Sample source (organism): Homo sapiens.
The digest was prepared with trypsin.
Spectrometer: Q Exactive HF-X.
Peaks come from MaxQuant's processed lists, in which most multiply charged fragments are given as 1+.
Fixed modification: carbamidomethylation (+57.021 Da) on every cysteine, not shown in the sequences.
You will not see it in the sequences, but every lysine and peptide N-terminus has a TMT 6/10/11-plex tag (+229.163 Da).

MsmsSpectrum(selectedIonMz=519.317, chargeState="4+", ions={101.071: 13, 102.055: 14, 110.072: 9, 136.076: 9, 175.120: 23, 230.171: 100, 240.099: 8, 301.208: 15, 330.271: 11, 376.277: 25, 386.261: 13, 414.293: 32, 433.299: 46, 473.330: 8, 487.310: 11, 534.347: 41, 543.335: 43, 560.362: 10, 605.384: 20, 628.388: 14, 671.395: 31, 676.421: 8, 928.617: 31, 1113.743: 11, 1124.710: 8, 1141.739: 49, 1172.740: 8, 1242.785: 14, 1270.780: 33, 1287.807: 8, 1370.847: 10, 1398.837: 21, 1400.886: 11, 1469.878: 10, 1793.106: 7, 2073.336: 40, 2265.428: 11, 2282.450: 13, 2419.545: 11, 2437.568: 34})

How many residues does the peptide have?
Length: 13 residues.

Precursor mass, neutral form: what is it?
The value is 2073.239 Da, the product of (m/z − 1.00728) and 4.

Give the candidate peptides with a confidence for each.
1. AIEQLKEQAATGK 0.99

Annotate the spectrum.
- 376.28: y1
- 433.30: y2
- 534.35: y3
- 605.38: y4
- 676.42: y5
- 301.21: b1
- 414.29: b2
- 543.34: b3
- 671.40: b4
- 1141.74: b6
- 1270.78: b7
- 1398.84: b8
- 1469.88: b9
- 1124.71: b6-NH3
- 1113.74: a6
- 1242.79: a7
- 1370.85: a8
- 487.31: int. KE
- 101.07: Imm-Q
- 102.06: Imm-E
- 230.17: whole tag

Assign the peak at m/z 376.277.
m/z 376.277: y1, the last residue (K), charge 1+.